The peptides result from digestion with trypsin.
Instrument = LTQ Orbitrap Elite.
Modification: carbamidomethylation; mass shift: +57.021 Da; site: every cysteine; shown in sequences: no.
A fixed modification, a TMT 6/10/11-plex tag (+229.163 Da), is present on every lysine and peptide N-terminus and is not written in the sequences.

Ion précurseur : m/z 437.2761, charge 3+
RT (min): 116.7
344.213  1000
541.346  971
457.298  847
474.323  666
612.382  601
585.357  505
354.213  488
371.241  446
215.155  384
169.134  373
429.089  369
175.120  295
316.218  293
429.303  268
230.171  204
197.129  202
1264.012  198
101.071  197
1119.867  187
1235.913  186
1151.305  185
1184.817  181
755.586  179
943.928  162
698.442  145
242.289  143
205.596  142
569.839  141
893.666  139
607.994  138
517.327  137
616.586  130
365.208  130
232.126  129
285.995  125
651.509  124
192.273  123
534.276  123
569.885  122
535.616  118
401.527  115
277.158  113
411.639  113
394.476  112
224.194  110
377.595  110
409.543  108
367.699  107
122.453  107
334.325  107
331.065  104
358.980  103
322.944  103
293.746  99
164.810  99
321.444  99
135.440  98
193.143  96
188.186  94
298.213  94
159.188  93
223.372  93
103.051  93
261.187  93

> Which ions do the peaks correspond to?
175.120 [y1 +R]; 371.241 [y3 +PV]; 541.346 [y5 +GL]; 612.382 [y6 +A]; 344.213 [b1 +N]; 457.298 [b2 +I]; 585.357 [b3 +Q]; 698.442 [b4 +L]; 354.213 [y3-NH3]; 316.218 [a1]; 429.303 [a2]; 169.134 [internal PV-CO]; 197.129 [internal PV]; 101.071 [immonium Q]; 230.171 [cleaved tag]

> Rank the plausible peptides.
NIQLAGLPVR (99%)

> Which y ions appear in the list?
y1, y3, y5 and y6.

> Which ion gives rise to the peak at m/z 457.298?
m/z 457.298 = b2; the first 2 residues (NI), charge 1+.

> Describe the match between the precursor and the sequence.
-1.2 ppm, based on a calculated m/z of 437.2766.

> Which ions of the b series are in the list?
b1, b2, b3 and b4.